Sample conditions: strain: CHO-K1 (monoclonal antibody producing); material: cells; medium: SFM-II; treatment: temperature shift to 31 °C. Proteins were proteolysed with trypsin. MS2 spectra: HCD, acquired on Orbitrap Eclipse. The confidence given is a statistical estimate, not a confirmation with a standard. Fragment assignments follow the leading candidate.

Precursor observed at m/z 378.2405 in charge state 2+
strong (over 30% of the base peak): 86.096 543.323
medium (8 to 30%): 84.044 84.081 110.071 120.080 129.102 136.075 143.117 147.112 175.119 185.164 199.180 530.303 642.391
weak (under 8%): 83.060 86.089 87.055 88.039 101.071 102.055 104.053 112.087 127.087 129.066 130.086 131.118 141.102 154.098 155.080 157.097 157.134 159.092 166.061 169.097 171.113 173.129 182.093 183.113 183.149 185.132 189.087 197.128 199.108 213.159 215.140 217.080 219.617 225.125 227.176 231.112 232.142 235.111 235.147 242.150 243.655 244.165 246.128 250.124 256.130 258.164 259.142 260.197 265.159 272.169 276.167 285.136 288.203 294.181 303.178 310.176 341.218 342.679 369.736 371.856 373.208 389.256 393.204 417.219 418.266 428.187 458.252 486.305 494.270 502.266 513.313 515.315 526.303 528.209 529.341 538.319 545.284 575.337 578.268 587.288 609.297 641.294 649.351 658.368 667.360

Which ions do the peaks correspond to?
175.119 [y1+ +R]; 276.167 [y2+ +T]; 389.256 [y3+ +L]; 486.305 [y4+ +P]; 243.655 [y4++]; 543.323 [y5+ +G]; 272.169 [y5++]; 642.391 [y6+ +V]; 213.159 [b2+ +IV]; 259.142 [y2-NH3+]; 526.303 [y5-NH3+]; 185.164 [a2+]; 369.736 [precursor-NH3++]; 127.087 [internal-GP-CO]; 129.102 [internal-VG-CO]; 155.080 [internal-GP]; 157.097 [internal-VG]; 197.128 [internal-LT-H2O]; 215.140 [internal-LT]; 86.096 [imm(L/I)]; 112.087 [imm(R-NH3)]

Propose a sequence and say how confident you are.
IVGPLTR
Certainty: almost certain
Could also be: -